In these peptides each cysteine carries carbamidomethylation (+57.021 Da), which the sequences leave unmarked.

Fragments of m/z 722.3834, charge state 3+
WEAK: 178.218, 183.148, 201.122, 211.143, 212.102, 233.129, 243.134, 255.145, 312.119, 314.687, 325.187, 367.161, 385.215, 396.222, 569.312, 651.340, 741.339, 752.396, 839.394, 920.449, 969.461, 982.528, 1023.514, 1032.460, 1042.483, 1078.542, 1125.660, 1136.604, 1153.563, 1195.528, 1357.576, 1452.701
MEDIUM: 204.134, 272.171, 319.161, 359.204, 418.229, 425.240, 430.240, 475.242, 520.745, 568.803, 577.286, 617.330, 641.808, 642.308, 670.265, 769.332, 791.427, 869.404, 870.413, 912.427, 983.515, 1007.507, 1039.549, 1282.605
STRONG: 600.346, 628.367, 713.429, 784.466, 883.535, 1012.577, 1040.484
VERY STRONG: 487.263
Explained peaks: 272.17 y2; 359.20 y3; 430.24 y4; 487.26 y5; 600.35 y6; 713.43 y7; 784.47 y8; 883.54 y9; 1012.58 y10; 1125.66 y11; 651.34 b6; 752.40 b7; 912.43 b8; 1040.48 b9; 520.75 b9++; 1153.56 b10; 577.29 b10++; 1282.61 b11; 641.81 b11++; 1452.70 b13; 255.15 y2-NH3; 243.13 internal-LE; 642.31 b11++ isotope
Sequences that fit: {"LLHTADTCQLEVALIGASPR": "confident"}
Modified residues: only the fixed ones
Elemental formula: C93H157N27O30S
Calculated monoisotopic mass: 2164.1310 Da
Precursor error: -1.2 ppm
Explained intensity: 56%
Precursor neutral mass: 2164.128 Da
Residues the ladder does not order: L1-D6, P19-R20
Apparently also in the isolation window: GTHMENVYDFYKPNLASEYPIVDGK [z=4] - 204.13 y2; 319.16 y3; 418.23 y4; 628.37 y6; 670.27 b6; 769.33 b7; 791.43 y7; 1007.51 y9; 1078.54 y10

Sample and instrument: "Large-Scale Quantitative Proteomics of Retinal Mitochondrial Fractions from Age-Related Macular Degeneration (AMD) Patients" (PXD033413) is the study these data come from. The sample was sourced from Homo sapiens. Sample conditions: material: retinal pigment epithelium, organelle-enriched fraction; clinical group: early AMD (Minnesota Grading System stage 2). Peptides were produced with trypsin as the protease. For these measurements the instrument was Orbitrap Fusion Lumos.